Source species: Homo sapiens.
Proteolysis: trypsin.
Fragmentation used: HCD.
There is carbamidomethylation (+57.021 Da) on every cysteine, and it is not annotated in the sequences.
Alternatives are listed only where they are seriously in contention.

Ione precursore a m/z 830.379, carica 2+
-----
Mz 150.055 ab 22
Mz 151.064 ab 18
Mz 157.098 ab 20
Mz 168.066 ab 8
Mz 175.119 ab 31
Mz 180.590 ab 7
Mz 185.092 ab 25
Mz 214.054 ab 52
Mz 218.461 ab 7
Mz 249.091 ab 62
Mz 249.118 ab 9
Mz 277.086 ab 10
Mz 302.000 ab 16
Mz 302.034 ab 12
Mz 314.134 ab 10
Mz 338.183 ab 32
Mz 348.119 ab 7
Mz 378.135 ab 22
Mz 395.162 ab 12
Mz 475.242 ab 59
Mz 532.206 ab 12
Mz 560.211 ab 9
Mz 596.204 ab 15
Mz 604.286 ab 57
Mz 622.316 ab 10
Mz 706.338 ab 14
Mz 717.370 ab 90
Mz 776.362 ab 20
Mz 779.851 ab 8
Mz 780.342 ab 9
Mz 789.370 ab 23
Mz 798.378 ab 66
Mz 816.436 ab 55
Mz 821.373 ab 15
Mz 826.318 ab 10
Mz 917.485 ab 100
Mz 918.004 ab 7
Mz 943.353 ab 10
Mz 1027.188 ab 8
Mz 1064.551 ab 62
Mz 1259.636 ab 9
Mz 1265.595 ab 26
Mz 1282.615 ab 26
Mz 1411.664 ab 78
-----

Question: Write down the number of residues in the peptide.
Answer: Its length is 12 residues.

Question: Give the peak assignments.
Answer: 175.12 [y1], 185.09 [b2-CH4SO], 249.09 [b2], 277.09 [int M(ox)E], 314.13 [b3-CH4SO], 338.18 [y2], 348.12 [int EW(diox)], 378.14 [b3], 475.24 [y3], 532.21 [b4-CH4SO], 596.20 [b4], 604.29 [y4], 706.34 [y10^2], 717.37 [y5], 779.85 [y11^2], 798.38 [p-CH4SO^2], 816.44 [y6], 821.37 [p-H2O^2], 826.32 [b6-H2O], 917.49 [y7], 1064.55 [y8], 1265.60 [y9-NH3], 1282.62 [y9], 1411.66 [y10]

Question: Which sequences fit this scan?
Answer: TM(ox)EW(diox)FTVLEHYR, 90%

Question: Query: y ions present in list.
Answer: y1, y2, y3, y4, y5, y6, y7, y8, y9, y10 and y11.

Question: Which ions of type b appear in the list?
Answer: b2, b3 and b4.

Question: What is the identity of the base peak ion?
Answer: The peak at m/z 917.485 is y7: the last 7 residues (TVLEHYR), charge 1+.

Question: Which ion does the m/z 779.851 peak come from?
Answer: The m/z 779.851 peak is y11^2, meaning the last 11 residues (MEWFTVLEHYR), charge 2+.